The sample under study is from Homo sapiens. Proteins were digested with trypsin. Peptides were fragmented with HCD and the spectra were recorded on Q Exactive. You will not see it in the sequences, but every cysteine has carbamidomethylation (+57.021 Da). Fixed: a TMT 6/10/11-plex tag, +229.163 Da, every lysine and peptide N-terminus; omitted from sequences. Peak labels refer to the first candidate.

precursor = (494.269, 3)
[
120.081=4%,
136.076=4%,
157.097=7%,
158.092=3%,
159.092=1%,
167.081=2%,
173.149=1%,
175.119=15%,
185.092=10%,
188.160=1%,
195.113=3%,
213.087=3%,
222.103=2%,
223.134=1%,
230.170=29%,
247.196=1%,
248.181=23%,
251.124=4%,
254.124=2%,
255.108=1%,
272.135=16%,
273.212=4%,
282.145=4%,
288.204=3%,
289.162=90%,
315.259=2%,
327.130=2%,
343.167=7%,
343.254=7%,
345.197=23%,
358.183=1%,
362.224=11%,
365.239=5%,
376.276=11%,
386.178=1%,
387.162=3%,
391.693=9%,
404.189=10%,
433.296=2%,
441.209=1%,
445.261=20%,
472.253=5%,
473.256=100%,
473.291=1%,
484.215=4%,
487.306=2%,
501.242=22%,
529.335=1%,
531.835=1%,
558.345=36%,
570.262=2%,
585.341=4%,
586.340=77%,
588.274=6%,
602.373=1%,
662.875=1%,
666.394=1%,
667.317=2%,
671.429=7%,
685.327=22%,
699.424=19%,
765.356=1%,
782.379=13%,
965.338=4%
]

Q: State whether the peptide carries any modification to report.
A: Yes: deamidation on N9.

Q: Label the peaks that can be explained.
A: {"y1+ +R": 175.12, "y2+ +N": 289.16, "y3+ +N[Deamidated]": 404.19, "y4+ +P": 501.24, "y4++": 251.12, "y5+ +S": 588.27, "y6+ +P": 685.33, "y6++": 343.17, "y7+ +P": 782.38, "y7++": 391.69, "b1+ +D": 345.20, "b2+ +Q": 473.26, "b3+ +L": 586.34, "b4+ +L": 699.42, "y1-NH3+": 158.09, "y2-NH3+": 272.14, "y3-H2O+": 386.18, "y3-NH3+": 387.16, "y4-NH3+": 484.22, "y5-H2O+": 570.26, "y6-H2O+": 667.32, "y7-NH3+": 765.36, "a2+": 445.26, "a3+": 558.35, "a4+": 671.43, "int. PS-CO": 157.10, "int. PS-H2O": 167.08, "int. PS": 185.09, "int. PP": 195.11, "int. PN[Deamidated]": 213.09, "int. PPS": 282.15, "int. PN[Deamidated]N": 327.13, "intact tag": 230.17}

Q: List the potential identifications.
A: {"DQLLPPSPN[Deamidated]NR": "99%"}